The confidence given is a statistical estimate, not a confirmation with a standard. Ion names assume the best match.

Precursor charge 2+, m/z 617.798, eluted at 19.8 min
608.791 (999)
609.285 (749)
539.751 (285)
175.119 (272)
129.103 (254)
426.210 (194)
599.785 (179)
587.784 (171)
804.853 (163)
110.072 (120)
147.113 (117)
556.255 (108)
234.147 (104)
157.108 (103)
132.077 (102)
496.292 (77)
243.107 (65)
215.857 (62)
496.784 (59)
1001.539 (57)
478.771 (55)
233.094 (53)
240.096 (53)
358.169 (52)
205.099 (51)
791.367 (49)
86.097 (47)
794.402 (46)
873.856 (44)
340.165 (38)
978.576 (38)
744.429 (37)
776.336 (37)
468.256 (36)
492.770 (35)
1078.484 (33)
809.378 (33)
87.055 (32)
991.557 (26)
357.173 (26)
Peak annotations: {"y1": 175.119, "y9": 1078.484, "y9^2": 539.751, "b4": 426.210, "y1-18": 157.108, "prec-18^2": 608.791, "prec-17^2": 609.285}
Top candidate: RGPDEDRFSR
How sure: 85%
Chemical formula: C50H79N19O18; Monoisotopic mass: 1233.5850 Da; Intensity explained: 52%; Bonds covered: 3 of 9; Organism: Mus musculus

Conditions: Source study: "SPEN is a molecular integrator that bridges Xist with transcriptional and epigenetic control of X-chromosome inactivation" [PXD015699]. Derived from Mus musculus. The sample: material: nuclear extract; extract: GFP-trap immunoprecipitate. Cleaved with trypsin. Run on Q Exactive HF-X, fragmented with HCD.